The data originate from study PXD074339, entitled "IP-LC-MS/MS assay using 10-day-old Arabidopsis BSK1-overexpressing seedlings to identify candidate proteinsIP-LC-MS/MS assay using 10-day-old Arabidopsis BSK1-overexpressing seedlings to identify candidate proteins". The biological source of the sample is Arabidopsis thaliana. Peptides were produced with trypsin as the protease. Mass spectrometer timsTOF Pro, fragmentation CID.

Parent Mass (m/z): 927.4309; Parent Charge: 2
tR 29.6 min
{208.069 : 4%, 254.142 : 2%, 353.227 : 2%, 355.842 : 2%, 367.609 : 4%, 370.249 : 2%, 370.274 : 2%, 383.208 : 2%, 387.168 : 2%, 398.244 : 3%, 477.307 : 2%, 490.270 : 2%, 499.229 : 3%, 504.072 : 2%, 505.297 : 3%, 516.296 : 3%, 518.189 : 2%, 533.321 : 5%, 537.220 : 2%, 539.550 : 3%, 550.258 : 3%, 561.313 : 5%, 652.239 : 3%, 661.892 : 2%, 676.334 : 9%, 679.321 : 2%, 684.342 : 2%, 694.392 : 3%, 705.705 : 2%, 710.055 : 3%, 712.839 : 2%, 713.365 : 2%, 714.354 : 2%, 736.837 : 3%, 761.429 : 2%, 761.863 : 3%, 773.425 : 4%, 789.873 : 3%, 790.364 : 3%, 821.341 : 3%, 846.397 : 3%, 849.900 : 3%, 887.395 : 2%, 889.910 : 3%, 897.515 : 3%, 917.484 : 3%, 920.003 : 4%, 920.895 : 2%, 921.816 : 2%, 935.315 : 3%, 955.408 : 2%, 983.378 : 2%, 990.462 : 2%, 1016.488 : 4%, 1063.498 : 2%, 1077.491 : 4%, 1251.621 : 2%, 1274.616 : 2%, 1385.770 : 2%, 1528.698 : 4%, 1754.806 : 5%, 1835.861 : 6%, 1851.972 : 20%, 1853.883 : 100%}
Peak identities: 990.462 y8, 1077.491 y9 +S, 398.244 b4, 561.313 b5 +Y, 676.334 b6 +D, 846.397 b8-18, 533.321 a5
ID: RGLAYDTSDDQQDITR
P(correct): 0.50
Precursor neutral mass: 1852.847 Da